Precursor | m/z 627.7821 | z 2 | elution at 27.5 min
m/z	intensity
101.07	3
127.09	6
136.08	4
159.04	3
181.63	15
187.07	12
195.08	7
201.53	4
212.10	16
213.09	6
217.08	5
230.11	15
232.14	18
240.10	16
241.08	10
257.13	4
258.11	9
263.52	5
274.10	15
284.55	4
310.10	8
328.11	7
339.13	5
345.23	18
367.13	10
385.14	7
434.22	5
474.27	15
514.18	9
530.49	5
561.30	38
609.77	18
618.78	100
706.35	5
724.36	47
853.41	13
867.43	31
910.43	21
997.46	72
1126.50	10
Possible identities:
1) QESGEYSEIGR (0.99)
PTMs: none
Formula: C51H79N15O22
Precursor mass error: -2.2 ppm
Matched intensity: 76%
Annotated peaks:
y2 232.14
y3 345.23
y4 474.27
y5 561.30
y6 724.36
y7 853.41
y8 910.43
y9 997.46
y10 1126.50
b2 258.11
y6-H2O 706.35
b2-H2O 240.10
b2-NH3 241.08
b3-NH3 328.11
b4-NH3 385.14
b5-NH3 514.18
a1 101.07
a2 230.11
precursor-H2O++ 618.78
int GE 187.07
int ES 217.08
int ESG 274.10
immonium Y 136.08

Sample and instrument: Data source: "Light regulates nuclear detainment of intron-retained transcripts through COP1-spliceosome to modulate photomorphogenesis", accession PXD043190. The sample was obtained from Arabidopsis thaliana. The proteins underwent trypsin digestion. Precursors were fragmented using HCD; instrument: Orbitrap Fusion.